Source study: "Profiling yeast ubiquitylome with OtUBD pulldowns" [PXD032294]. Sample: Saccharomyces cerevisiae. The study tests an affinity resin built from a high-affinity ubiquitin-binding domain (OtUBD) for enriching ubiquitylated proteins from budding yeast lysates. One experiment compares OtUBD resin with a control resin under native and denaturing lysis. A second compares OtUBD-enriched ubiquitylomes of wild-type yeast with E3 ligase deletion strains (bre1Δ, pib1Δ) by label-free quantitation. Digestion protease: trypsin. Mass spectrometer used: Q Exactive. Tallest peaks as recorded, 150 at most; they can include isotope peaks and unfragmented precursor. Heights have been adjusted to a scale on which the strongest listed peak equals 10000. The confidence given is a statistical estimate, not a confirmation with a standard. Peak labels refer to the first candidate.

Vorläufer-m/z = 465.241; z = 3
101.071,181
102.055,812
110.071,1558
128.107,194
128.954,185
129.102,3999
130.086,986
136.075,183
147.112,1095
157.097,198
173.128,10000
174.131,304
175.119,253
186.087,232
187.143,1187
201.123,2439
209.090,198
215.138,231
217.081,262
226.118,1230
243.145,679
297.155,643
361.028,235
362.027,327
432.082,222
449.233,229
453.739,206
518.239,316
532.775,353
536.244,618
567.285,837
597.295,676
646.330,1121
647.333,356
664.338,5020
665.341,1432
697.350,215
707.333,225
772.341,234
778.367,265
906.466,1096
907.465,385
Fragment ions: 147.112 y1 +K | 567.285 y5 | 664.338 y6 +P | 906.466 y8 +NK | 453.739 y8++ | 532.775 y10++ +SA | 597.295 y11++ +E | 201.123 b2 +SL | 129.102 y1-H2O | 130.086 y1-NH3 | 646.330 y6-H2O | 173.128 a2 | 697.350 precursor++ | 186.087 internal AN | 217.081 internal ES | 243.145 internal NK | 102.055 imm E | 110.071 imm H | 174.131 a2 M+1 | 647.333 y6-H2O M+1 | 665.341 y6 M+1 | 907.465 y8 M+1
ID: SLESANKPPEGHK
How sure: 99%
Modified residues: none; Formula: C59H96N18O21; Explained intensity: 82%; Bonds covered: 6 of 12; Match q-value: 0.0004; Organism: Saccharomyces cerevisiae; Order taken from the database: S1-L2, S4-A5, N6-K7, P9-H12